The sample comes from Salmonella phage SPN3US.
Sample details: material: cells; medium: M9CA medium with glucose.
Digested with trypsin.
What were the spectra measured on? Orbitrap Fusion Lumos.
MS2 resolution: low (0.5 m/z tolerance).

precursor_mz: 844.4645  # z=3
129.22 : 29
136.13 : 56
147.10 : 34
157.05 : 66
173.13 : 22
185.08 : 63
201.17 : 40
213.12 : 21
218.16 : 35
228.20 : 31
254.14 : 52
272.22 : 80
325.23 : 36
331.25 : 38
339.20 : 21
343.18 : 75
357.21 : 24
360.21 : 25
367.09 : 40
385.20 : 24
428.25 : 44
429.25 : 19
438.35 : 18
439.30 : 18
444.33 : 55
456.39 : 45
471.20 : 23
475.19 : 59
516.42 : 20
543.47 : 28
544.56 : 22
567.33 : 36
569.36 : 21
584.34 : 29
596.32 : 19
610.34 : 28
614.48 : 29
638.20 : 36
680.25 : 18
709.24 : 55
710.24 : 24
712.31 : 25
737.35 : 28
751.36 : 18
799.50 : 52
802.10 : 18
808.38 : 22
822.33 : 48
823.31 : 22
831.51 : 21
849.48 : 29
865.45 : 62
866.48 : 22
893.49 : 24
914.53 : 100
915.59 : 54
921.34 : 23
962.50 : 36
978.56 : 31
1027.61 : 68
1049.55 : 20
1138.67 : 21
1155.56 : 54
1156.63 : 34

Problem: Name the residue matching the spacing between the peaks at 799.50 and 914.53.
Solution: Observed 115.03, residue mass 115.03, matched to aspartate (D).

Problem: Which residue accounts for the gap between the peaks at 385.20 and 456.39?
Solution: A gap of 71.19 fits alanine (A), residue mass 71.04.

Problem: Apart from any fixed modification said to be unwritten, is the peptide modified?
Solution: None.

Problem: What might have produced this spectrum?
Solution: AISLAPDFDYALVQIDGQAVILAK, 0.99

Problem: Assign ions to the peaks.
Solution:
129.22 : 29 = unknown
136.13 : 56 = immonium Y
147.10 : 34 = y1
157.05 : 66 = a2
173.13 : 22 = unknown
185.08 : 63 = b2
201.17 : 40 = unknown
213.12 : 21 = unknown
218.16 : 35 = y2
228.20 : 31 = unknown
254.14 : 52 = b3-H2O
272.22 : 80 = b3 or y5(2+)
325.23 : 36 = unknown
331.25 : 38 = y3
339.20 : 21 = unknown
343.18 : 75 = unknown
357.21 : 24 = a4
360.21 : 25 = unknown
367.09 : 40 = unknown
385.20 : 24 = b4
428.25 : 44 = unknown
429.25 : 19 = unknown
438.35 : 18 = b5-H2O
439.30 : 18 = unknown
444.33 : 55 = y4
456.39 : 45 = b5
471.20 : 23 = unknown
475.19 : 59 = unknown
516.42 : 20 = unknown
543.47 : 28 = y5
544.56 : 22 = unknown
567.33 : 36 = unknown
569.36 : 21 = unknown
584.34 : 29 = unknown
596.32 : 19 = y6-H2O
610.34 : 28 = unknown
614.48 : 29 = y6
638.20 : 36 = unknown
680.25 : 18 = unknown
709.24 : 55 = unknown
710.24 : 24 = unknown
712.31 : 25 = unknown
737.35 : 28 = unknown
751.36 : 18 = unknown
799.50 : 52 = y8
802.10 : 18 = unknown
808.38 : 22 = unknown
822.33 : 48 = unknown
823.31 : 22 = unknown
831.51 : 21 = unknown
849.48 : 29 = unknown
865.45 : 62 = unknown
866.48 : 22 = unknown
893.49 : 24 = unknown
914.53 : 100 = y9
915.59 : 54 = y9+i
921.34 : 23 = unknown
962.50 : 36 = unknown
978.56 : 31 = unknown
1027.61 : 68 = y10
1049.55 : 20 = unknown
1138.67 : 21 = y11-NH3
1155.56 : 54 = y11
1156.63 : 34 = y11+i

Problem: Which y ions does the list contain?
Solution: y1, y2, y3, y4, y5, y6, y8, y9, y10 and y11.

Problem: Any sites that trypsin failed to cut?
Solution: The peptide contains none.